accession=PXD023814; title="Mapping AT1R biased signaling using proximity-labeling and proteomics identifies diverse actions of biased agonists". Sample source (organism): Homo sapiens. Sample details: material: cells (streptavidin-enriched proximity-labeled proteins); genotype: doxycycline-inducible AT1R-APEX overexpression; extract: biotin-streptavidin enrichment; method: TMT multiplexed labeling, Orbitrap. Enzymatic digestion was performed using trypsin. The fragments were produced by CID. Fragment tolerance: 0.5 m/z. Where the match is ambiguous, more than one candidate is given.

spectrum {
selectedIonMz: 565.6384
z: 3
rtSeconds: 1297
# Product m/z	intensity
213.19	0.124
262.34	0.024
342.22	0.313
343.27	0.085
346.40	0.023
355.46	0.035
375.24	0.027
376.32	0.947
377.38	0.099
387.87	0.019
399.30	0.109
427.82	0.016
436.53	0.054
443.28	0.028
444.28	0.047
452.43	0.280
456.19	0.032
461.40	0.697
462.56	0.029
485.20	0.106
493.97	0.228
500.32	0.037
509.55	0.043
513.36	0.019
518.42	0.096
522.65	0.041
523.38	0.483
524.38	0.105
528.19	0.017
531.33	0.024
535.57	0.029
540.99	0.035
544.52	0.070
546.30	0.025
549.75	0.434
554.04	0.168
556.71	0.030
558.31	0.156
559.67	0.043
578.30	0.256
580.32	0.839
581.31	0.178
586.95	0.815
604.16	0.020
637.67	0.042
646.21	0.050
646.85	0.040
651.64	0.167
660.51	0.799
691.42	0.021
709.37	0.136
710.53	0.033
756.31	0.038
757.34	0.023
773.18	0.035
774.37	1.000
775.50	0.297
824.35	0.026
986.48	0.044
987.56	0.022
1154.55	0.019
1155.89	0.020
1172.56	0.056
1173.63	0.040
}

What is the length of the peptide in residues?
11 amino acid residues.

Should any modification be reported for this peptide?
Yes, record a TMT 6/10/11-plex tag on the N-terminus and a TMT 6/10/11-plex tag on K11.

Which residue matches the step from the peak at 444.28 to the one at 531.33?
The difference is 87.05, which corresponds to serine (S), residue mass 87.03.

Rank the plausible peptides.
[TMT6plex]-ITSENPDEGFK[TMT6plex] [secure, 99%]

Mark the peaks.
y2^2: 262.34
y4^2: 355.46
y1: 376.32
y1 isotope: 377.38
b6^2: 436.53
b2: 444.28
y6-H2O^2: 452.43
y6^2: 461.40
b7-H2O^2 or b7-NH3^2: 485.20
b7^2: 493.97
y7^2: 518.42
y2: 523.38
y2 isotope: 524.38
b3: 531.33
b8^2: 558.31
y3: 580.32
y3 isotope: 581.31
b9^2: 586.95
b10-H2O^2: 651.64
b10^2 or b4: 660.51
y4-H2O: 691.42
y4: 709.37
y4 isotope: 710.53
b5: 774.37
b5 isotope: 775.50
y5: 824.35
b7: 986.48
b7 isotope: 987.56
b9: 1172.56
b9 isotope: 1173.63

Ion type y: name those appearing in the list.
y1, y2, y3, y4, y5, y6 and y7.

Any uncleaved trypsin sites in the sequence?
It has none.

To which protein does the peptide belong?
Acetyl-CoA carboxylase 1 (ACACA, Q13085), residues 510 to 520; the same sequence is also encoded elsewhere (other genes: 1).